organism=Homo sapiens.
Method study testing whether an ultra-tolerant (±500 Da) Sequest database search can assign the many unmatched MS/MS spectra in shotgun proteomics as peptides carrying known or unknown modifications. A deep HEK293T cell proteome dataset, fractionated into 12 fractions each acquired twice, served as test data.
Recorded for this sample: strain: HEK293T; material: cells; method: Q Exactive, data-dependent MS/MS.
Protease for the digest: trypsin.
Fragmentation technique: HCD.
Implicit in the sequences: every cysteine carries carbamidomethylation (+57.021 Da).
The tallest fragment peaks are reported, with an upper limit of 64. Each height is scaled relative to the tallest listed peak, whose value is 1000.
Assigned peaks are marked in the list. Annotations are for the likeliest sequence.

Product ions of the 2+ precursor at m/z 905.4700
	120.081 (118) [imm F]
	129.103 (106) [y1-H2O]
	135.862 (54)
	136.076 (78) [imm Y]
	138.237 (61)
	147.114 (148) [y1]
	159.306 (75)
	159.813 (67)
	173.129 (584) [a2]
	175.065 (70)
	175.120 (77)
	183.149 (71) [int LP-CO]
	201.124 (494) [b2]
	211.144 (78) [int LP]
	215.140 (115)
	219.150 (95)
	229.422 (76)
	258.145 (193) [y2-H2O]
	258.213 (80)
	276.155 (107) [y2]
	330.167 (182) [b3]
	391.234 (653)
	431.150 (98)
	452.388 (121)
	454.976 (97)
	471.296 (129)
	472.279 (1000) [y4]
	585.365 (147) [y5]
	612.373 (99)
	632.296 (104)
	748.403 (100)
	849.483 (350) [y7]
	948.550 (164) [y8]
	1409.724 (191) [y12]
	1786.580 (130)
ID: SLEAEGFQVTYLPVQ[Deamidated]K [0.99]
Calculated mass: 1808.9196 Da
Error: +3.2 ppm
Matched intensity: 64%
Bond coverage: 9 of 15
Source protein: Cysteine desulfurase (NFS1, Q9Y697)
Protein's organism: Homo sapiens